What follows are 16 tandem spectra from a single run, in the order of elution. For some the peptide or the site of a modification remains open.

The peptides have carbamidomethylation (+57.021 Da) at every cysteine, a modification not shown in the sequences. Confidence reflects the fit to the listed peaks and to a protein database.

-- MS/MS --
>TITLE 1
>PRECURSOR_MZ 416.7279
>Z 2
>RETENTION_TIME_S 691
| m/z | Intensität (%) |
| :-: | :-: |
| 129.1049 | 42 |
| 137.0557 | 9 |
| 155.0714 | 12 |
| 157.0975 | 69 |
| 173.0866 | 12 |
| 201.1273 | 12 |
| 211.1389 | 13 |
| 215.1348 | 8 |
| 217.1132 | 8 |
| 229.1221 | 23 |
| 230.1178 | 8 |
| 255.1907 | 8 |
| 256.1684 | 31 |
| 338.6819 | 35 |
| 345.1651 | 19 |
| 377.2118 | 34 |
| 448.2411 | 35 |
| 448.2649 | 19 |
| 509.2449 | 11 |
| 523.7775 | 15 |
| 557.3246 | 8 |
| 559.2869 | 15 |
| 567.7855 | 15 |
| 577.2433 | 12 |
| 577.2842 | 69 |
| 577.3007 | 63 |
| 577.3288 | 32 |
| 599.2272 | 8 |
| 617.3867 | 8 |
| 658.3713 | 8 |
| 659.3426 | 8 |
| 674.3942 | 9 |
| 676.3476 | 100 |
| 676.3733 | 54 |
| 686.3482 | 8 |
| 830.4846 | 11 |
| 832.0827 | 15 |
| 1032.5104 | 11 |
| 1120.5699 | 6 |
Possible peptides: {"GVVEATTR": 0.85}
Formula: C34H61N11O13; Measured neutral mass: 831.441 Da
Fragment assignments:
ion	m/z
y3	377.2118
y4	448.2411
y5	577.3007
y6	676.3733
y6++	338.6819
b2	157.0975
b3	256.1684
y5-H2O	559.2869
y6-H2O	658.3713
y6-NH3	659.3426
a2	129.1049
VE-CO internal	201.1273
VE internal	229.1221

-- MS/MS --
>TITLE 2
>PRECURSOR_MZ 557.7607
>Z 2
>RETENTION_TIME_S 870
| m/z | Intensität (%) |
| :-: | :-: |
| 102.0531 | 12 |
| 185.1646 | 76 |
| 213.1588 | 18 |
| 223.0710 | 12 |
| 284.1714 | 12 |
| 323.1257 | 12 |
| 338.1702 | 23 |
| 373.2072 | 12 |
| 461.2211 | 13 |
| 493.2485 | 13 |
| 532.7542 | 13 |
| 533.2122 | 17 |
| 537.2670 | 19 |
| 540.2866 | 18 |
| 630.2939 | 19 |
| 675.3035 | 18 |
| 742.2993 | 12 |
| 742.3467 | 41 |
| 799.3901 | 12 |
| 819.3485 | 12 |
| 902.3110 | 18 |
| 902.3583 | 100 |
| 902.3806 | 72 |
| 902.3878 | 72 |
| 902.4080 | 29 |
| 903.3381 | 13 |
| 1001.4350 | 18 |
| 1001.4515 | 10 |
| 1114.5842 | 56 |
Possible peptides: {"LVCESTSYR": 0.90}
Formula: C46H75N13O17S; Measured neutral mass: 1113.507 Da
Fragment assignments:
ion	m/z
y2	338.1702
y6	742.3467
y7	902.3583
y8	1001.4350
b2	213.1588
a2	185.1646
imm(E)	102.0531

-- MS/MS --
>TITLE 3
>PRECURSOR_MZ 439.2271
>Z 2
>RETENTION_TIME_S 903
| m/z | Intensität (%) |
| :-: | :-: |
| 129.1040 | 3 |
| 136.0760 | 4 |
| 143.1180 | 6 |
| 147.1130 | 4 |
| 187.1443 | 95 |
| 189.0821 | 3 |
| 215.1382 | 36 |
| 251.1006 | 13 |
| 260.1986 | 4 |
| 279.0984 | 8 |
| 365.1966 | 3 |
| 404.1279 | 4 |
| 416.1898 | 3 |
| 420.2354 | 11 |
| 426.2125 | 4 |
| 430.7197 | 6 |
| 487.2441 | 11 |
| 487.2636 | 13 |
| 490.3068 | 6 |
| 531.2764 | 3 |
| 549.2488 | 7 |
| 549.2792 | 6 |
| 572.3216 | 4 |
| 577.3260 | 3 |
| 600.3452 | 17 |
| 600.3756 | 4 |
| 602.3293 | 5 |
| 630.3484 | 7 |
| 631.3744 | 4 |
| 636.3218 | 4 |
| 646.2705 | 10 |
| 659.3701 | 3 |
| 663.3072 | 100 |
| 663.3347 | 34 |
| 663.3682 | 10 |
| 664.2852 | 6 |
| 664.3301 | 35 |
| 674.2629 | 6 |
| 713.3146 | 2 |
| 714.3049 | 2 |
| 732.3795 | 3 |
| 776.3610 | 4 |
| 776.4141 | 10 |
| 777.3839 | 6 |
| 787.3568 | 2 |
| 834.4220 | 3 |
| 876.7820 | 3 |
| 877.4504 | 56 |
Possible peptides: {"TLNECLK": 0.95}
Formula: C36H64N10O13S; Measured neutral mass: 876.440 Da
Fragment assignments:
ion	m/z
y1	147.1130
y2	260.1986
y3	420.2354
y4	549.2792
y5	663.3072
y6	776.4141
b2	215.1382
y1-H2O	129.1040
y4-H2O	531.2764
y5-NH3	646.2705
b6-H2O	713.3146
b6-NH3	714.3049
a2	187.1443
prec-NH3++	430.7197
prec	877.4504
NEC internal	404.1279

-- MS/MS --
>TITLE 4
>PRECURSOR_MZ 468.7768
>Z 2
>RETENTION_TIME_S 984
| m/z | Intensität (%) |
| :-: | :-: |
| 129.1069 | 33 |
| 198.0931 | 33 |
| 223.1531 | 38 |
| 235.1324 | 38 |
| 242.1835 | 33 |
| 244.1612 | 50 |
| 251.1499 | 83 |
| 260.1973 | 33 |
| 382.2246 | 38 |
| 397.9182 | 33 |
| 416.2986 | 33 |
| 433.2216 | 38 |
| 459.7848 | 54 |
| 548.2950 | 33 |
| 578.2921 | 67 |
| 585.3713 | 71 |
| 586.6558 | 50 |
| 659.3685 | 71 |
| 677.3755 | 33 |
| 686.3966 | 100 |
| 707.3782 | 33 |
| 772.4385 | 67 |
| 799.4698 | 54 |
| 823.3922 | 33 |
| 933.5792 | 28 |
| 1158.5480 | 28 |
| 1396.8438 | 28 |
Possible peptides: {"HLTPEVIK": 0.95}
Formula: C43H73N11O12; Measured neutral mass: 935.539 Da
Fragment assignments:
ion	m/z
y2	260.1973
y5	585.3713
y6	686.3966
y7	799.4698
b2	251.1499
b5	578.2921
b6	677.3755
y2-H2O	242.1835
b6-H2O	659.3685
b7-H2O	772.4385
a2	223.1531
prec-H2O++	459.7848

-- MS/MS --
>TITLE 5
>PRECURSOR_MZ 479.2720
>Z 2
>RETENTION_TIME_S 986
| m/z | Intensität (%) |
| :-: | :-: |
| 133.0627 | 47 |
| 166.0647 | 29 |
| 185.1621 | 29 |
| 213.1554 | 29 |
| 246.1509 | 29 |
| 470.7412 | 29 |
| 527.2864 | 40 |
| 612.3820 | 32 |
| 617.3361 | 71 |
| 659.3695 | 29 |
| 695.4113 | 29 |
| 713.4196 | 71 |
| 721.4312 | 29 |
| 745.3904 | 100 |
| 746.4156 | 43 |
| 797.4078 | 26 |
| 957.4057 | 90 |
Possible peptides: no reliable match
Measured neutral mass: 956.529 Da

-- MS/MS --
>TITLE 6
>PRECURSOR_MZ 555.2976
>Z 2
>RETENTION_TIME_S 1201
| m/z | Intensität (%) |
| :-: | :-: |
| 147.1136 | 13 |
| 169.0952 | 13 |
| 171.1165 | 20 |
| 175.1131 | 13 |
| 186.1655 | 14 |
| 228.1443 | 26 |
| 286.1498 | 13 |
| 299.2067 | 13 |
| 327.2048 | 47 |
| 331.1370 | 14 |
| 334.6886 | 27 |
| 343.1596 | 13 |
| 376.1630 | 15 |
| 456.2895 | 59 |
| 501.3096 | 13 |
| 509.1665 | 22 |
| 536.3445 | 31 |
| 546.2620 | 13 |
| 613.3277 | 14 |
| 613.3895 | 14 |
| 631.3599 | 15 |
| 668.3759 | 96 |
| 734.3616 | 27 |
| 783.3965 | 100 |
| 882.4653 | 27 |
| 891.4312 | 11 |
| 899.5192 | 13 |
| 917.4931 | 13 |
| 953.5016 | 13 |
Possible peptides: {"GVAVDPDPAIR": 0.95}
Formula: C48H80N14O16; Measured neutral mass: 1108.581 Da
Fragment assignments:
ion	m/z
y4	456.2895
y6	668.3759
y6++	334.6886
y7	783.3965
y8	882.4653
y9	953.5016
b4	327.2048
a4	299.2067
PA internal	169.0952

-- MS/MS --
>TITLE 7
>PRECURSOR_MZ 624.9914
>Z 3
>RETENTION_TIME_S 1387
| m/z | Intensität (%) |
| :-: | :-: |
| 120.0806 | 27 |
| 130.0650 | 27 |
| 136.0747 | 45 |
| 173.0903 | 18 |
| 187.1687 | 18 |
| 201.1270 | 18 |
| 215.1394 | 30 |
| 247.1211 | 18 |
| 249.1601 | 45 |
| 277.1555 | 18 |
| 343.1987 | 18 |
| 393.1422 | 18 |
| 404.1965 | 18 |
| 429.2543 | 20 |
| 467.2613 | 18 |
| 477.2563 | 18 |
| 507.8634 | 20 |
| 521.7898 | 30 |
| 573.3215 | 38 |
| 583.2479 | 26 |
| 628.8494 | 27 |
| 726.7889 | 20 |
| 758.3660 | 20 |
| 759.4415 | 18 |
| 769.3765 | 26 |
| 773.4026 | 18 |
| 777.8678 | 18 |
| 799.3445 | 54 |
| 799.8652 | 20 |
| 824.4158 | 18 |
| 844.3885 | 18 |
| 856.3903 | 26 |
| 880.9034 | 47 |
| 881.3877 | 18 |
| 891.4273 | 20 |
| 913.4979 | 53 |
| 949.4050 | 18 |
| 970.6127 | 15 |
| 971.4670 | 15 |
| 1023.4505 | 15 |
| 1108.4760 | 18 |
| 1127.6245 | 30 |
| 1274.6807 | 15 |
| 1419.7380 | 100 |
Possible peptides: not identified
Measured neutral mass: 1871.952 Da

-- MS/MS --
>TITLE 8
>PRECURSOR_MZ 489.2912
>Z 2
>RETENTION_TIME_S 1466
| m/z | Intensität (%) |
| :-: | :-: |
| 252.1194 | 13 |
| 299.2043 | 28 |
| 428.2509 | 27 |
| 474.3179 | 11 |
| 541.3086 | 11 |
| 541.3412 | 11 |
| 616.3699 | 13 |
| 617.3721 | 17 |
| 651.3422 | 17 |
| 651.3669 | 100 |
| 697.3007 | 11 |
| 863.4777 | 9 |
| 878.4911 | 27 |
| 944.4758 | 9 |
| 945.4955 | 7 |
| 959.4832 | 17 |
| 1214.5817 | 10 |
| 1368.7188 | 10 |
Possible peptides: {"VVKTLFDR": 0.85}
Formula: C45H76N12O12; Protein: HEAT repeat protein (X801_03285, A0A1S8X285); Species: Opisthorchis viverrini; Measured neutral mass: 976.568 Da
Fragment assignments:
ion	m/z
y5	651.3422
y7	878.4911

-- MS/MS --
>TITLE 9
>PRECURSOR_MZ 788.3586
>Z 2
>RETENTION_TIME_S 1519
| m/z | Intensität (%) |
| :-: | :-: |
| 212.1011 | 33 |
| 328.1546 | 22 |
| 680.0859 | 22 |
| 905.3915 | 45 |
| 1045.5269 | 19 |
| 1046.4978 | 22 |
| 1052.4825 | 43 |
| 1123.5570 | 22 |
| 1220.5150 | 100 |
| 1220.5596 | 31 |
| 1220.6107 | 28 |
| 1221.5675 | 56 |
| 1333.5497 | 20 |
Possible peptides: {"SGPNPAFDDNWEVK": 0.60}
Measured neutral mass: 1574.703 Da
Fragment assignments:
ion	m/z
y7	905.3915
y8	1052.4825
y10	1220.5596

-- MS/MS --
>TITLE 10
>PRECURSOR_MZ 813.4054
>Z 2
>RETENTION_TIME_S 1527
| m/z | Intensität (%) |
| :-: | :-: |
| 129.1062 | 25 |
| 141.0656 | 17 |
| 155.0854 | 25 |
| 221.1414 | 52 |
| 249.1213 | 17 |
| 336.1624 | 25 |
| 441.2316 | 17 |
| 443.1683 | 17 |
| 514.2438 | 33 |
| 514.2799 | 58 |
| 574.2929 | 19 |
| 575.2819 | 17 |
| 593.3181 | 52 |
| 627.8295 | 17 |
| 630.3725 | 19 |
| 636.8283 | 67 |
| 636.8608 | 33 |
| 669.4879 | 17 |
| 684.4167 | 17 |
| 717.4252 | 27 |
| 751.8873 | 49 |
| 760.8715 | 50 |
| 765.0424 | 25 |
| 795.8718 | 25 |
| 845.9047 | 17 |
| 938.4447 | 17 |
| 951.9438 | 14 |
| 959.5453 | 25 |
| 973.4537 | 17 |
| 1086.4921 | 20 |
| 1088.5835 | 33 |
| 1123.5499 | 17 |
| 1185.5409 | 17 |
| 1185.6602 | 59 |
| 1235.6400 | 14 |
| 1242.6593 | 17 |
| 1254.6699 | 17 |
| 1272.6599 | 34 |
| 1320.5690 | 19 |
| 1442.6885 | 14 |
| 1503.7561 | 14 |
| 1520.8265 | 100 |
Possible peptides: not identified
Measured neutral mass: 1624.796 Da

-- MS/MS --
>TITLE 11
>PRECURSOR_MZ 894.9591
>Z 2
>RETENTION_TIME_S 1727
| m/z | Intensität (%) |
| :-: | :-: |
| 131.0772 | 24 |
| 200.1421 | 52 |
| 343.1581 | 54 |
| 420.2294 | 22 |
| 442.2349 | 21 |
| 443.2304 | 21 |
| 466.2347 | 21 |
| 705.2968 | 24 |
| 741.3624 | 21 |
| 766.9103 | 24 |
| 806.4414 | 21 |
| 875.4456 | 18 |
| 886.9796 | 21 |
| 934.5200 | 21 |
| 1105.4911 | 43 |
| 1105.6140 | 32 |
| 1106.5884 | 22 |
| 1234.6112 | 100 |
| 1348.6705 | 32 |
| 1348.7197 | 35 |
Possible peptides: unidentified
Measured neutral mass: 1787.904 Da

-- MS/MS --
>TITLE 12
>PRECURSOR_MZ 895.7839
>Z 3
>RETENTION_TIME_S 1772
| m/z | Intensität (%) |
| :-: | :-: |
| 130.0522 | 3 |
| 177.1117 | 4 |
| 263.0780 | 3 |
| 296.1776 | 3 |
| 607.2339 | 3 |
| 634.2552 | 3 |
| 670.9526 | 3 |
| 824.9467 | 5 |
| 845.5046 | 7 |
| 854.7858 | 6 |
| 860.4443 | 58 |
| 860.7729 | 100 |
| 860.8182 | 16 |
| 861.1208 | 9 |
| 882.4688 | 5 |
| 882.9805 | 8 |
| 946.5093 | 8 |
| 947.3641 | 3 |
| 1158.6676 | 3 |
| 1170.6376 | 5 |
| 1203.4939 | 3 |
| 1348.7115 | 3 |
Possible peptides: unknown
Measured neutral mass: 2684.330 Da

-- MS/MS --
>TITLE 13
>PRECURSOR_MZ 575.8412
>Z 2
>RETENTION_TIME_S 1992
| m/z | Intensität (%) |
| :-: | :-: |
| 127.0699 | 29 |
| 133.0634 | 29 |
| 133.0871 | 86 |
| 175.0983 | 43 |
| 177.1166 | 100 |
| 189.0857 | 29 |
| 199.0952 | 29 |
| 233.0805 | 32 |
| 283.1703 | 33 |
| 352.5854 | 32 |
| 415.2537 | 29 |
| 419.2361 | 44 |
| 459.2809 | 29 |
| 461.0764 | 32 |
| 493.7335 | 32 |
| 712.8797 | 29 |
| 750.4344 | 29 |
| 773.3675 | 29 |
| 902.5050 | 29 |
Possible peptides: no confident match
Measured neutral mass: 1149.668 Da

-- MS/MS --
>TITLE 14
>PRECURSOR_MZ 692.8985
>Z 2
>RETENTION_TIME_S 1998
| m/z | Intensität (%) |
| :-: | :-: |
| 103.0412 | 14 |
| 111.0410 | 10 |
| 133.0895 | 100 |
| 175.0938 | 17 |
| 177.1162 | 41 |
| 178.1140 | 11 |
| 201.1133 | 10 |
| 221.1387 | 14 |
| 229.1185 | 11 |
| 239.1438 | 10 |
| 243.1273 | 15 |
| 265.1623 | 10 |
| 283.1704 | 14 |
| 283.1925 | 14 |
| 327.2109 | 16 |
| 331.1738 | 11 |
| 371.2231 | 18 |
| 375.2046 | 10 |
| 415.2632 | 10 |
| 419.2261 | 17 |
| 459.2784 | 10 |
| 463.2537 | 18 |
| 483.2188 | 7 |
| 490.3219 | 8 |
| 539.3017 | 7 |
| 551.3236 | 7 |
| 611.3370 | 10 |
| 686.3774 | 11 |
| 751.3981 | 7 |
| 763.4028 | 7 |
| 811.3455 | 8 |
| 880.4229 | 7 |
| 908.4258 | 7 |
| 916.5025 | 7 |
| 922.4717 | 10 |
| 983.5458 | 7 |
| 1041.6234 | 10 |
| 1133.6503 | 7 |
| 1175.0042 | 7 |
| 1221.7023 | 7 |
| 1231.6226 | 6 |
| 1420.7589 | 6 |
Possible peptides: unidentified
Measured neutral mass: 1383.782 Da

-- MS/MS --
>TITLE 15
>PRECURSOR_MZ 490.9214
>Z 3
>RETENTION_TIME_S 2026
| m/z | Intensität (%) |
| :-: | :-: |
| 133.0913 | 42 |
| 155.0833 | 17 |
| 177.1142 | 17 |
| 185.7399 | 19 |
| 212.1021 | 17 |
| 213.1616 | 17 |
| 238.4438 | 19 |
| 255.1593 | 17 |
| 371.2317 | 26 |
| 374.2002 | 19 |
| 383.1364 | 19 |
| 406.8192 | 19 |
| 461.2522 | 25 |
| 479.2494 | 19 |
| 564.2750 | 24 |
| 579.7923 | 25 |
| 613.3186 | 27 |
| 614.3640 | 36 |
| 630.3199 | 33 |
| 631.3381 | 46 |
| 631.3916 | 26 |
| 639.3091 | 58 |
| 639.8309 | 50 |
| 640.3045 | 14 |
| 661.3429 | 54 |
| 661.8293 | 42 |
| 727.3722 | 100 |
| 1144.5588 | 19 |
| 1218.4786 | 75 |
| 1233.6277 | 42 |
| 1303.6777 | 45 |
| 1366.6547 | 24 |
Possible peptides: not identified
Measured neutral mass: 1469.742 Da

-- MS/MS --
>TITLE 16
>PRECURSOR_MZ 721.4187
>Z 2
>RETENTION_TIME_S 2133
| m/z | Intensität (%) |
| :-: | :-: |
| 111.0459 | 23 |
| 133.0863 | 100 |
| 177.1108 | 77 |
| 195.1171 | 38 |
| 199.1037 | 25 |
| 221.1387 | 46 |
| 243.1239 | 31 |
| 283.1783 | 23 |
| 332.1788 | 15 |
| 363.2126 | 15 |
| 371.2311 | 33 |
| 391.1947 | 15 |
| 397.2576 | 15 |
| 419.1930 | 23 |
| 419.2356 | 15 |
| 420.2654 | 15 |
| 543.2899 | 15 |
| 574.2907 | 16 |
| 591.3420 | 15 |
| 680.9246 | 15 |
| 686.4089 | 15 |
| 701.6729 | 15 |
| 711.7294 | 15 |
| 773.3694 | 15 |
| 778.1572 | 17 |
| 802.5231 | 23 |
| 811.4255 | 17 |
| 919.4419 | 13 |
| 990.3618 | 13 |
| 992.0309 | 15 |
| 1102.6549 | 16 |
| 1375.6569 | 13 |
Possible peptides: unassigned
Measured neutral mass: 1440.823 Da

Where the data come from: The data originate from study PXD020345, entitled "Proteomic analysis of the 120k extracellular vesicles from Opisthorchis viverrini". The material is from Opisthorchis viverrini. The study characterises the proteome of purified 120k extracellular vesicles secreted by adult Opisthorchis viverrini liver flukes. The vesicles were split by sequential extraction into surface peptides released by trypsin shaving, intravesicular cargo proteins and membrane proteins. Cargo and membrane proteins were each run on a gel and cut into five slices. The sample: material: 120k extracellular vesicles from adult worm excretory/secretory products; medium: RPMI 1640 with 1% glucose; extract: intravesicular cargo proteins (sonication release); fraction: gel slice 2. Protease used: trypsin. Run on TripleTOF 6600.